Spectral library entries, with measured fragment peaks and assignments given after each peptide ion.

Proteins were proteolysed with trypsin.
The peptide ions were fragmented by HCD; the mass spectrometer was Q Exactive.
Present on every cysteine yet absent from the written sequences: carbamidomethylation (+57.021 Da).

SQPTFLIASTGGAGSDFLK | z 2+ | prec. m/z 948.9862
mz:135.960 int:3
mz:147.112 int:5 y1
mz:171.112 int:4 internal-PT-28
mz:175.118 int:3
mz:181.060 int:7
mz:181.096 int:6 internal-PT-18
mz:187.143 int:3
mz:199.070 int:4 b2-17
mz:199.107 int:9 internal-PT
mz:215.138 int:4
mz:216.097 int:30 b2
mz:260.196 int:4 y2
mz:261.158 int:3 internal-FL
mz:272.159 int:11 internal-IAS
mz:318.181 int:2
mz:328.164 int:16 internal-PTF-18
mz:346.174 int:21 internal-PTF
mz:357.248 int:2
mz:363.203 int:3
mz:374.243 int:2 internal-FLI
mz:378.175 int:3
mz:396.185 int:6 b4-18
mz:407.263 int:7 y3
mz:414.195 int:4 b4
mz:431.264 int:12
mz:441.248 int:2
mz:445.277 int:2 internal-FLIA
mz:457.206 int:3
mz:459.258 int:37 internal-PTFL
mz:522.291 int:4 y4
mz:525.243 int:8
mz:526.237 int:3
mz:530.295 int:4
mz:543.253 int:13 b5-18
mz:544.347 int:5
mz:554.331 int:4
mz:561.263 int:5 b5
mz:563.320 int:2
mz:570.291 int:2
mz:572.341 int:22 internal-PTFLI
mz:609.321 int:4 y5
mz:615.383 int:3
mz:625.369 int:3
mz:629.325 int:2
mz:638.326 int:3
mz:639.312 int:3
mz:643.379 int:13 internal-PTFLIA
mz:646.359 int:2
mz:656.336 int:17 b6-18
mz:666.344 int:12 y6
mz:674.347 int:15 b6
mz:676.404 int:2
mz:712.405 int:3
mz:730.412 int:4
mz:737.378 int:7 y7
mz:741.422 int:2
mz:742.408 int:2
mz:755.874 int:3
mz:756.377 int:6
mz:769.419 int:8 b7-18
mz:787.431 int:8 b7
mz:794.400 int:14 y8
mz:813.447 int:3
mz:823.433 int:3
mz:832.433 int:7 y17-18^2
mz:840.457 int:4 b8-18
mz:841.440 int:25 y17^2
mz:851.422 int:35 y9
mz:858.469 int:4 b8
mz:927.484 int:2 b9-18
mz:940.947 int:2
mz:945.505 int:2 b9
mz:952.467 int:24 y10
mz:960.471 int:6
mz:964.424 int:2
mz:986.450 int:2
mz:1003.467 int:3
mz:1008.584 int:3
mz:1016.530 int:2
mz:1021.484 int:3 y11-18
mz:1031.507 int:6
mz:1039.500 int:60 y11
mz:1074.516 int:3
mz:1092.529 int:5 y12-18
mz:1110.536 int:100 y12
mz:1127.549 int:2
mz:1128.580 int:2
mz:1144.591 int:4
mz:1198.587 int:3
mz:1205.601 int:3 y13-18
mz:1223.620 int:59 y13
mz:1257.665 int:2
mz:1313.651 int:2
mz:1336.703 int:30 y14
mz:1483.771 int:14 y15
mz:1510.744 int:7
mz:1511.745 int:13
mz:1584.818 int:4 y16
mz:1663.865 int:2 y17-18
mz:1681.872 int:28 y17
Confidence: 99%